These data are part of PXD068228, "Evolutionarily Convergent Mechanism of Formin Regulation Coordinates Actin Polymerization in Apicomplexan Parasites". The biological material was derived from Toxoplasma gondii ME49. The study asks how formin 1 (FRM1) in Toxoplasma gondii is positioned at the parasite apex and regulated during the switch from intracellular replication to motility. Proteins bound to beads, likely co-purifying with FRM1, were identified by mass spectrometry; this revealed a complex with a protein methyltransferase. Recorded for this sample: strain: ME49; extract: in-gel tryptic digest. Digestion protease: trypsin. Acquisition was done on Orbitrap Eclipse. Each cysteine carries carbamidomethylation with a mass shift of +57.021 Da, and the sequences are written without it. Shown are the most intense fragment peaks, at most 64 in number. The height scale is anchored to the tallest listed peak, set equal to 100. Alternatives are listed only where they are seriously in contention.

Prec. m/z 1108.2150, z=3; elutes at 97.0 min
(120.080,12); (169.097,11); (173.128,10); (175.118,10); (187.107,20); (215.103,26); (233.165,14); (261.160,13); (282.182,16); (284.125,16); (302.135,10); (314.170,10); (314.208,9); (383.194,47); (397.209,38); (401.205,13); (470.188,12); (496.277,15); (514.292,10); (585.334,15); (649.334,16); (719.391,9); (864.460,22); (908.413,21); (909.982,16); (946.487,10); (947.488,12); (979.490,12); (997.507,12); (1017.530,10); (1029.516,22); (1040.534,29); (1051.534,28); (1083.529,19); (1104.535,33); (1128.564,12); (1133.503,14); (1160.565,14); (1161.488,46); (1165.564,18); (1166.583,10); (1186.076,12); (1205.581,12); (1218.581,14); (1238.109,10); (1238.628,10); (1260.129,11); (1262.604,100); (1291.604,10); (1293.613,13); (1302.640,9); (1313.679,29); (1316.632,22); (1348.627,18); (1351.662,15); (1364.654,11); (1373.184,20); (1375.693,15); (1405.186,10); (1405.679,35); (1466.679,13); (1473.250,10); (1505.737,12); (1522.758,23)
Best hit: VDVSILNFDFDQRPSPSLSTPVSGDM(+15.99)NQLK
Estimated confidence: very likely
Mods: oxidation on M26; Matched intensity: 39%; Backbone bonds with an ion: 12 of 29; From protein: Uncharacterized protein (TGME49_284620, S8FB83); Observed mass: 3321.623 Da
Fragment ions:
(120.080,12) F immonium; (169.097,11) none; (173.128,10) none; (175.118,10) none; (187.107,20) a(2); (215.103,26) b(2); (233.165,14) none; (261.160,13) none; (282.182,16) none; (284.125,16) internal DVS-H2O; (302.135,10) internal DVS; (314.170,10) b(3); (314.208,9) internal SIL; (383.194,47) b(4)-H2O; (397.209,38) none; (401.205,13) b(4); (470.188,12) none; (496.277,15) b(5)-H2O; (514.292,10) b(5); (585.334,15) y(5)-CH4SO; (649.334,16) y(5); (719.391,9) none; (864.460,22) none; (908.413,21) y(8); (909.982,16) none; (946.487,10) none; (947.488,12) none; (979.490,12) none; (997.507,12) none; (1017.530,10) none; (1029.516,22) y(19)²⁺; (1040.534,29) y(10)-CH4SO; (1051.534,28) none; (1083.529,19) none; (1104.535,33) y(10); (1128.564,12) y(21)-CH4SO²⁺; (1133.503,14) none; (1160.565,14) y(21)²⁺; (1161.488,46) none; (1165.564,18) none; (1166.583,10) none; (1186.076,12) none; (1205.581,12) y(11); (1218.581,14) none; (1238.109,10) none; (1238.628,10) none; (1260.129,11) none; (1262.604,100) none; (1291.604,10) y(23)²⁺; (1293.613,13) none; (1302.640,9) none; (1313.679,29) none; (1316.632,22) y(24)-CH4SO²⁺; (1348.627,18) y(24)²⁺; (1351.662,15) none; (1364.654,11) none; (1373.184,20) y(25)-CH4SO²⁺; (1375.693,15) none; (1405.186,10) y(25)²⁺; (1405.679,35) none; (1466.679,13) none; (1473.250,10) none; (1505.737,12) none; (1522.758,23) none